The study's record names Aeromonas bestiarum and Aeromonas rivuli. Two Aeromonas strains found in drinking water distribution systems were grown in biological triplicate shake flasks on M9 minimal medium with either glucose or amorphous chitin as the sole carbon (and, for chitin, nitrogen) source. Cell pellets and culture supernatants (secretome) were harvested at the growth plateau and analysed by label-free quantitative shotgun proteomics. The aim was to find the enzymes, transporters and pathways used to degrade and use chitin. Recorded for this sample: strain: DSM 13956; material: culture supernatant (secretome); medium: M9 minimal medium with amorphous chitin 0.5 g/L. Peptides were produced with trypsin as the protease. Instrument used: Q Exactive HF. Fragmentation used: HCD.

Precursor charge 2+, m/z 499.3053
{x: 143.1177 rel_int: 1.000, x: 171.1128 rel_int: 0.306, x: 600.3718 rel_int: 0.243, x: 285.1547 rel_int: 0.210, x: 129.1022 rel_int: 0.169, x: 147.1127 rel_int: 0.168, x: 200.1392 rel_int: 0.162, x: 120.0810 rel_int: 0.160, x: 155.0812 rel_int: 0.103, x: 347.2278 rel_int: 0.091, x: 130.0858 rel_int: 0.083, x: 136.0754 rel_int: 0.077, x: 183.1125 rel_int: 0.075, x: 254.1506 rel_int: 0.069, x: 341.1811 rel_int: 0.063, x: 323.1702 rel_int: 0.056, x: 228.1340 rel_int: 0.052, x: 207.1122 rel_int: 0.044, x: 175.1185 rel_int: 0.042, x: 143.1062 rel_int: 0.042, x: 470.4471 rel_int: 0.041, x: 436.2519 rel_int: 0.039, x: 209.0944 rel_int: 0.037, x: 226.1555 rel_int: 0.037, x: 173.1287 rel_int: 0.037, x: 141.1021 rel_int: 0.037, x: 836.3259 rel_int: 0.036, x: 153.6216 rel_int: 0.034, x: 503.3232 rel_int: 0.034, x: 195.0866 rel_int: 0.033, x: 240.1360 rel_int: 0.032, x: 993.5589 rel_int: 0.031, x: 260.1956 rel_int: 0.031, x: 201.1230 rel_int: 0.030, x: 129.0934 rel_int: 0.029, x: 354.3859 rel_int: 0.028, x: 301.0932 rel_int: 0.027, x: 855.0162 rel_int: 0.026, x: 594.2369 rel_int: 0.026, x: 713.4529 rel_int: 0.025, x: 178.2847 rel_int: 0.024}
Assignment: GINLPGVSIK
Match confidence: secure, 99%
Mods: none; Formula: C45H80N12O13; Precursor error: -0.7 ppm; Matched intensity: 76%; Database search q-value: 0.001; Stretches of unproven order: G1-I2, G6-V7
Fragment assignments: 147.1127 [y1] | 260.1956 [y2] | 347.2278 [y3] | 503.3232 [y5] | 600.3718 [y6] | 713.4529 [y7] | 171.1128 [b2] | 285.1547 [b3] | 129.1022 [y1-H2O] | 130.0858 [y1-NH3] | 143.1177 [a2] | 155.0812 [int PG] | 173.1287 [int SI-CO] | 183.1125 [int SI-H2O] | 200.1392 [int IN-CO] | 201.1230 [int SI] | 228.1340 [int IN] | 254.1506 [int PGV] | 341.1811 [int PGVS]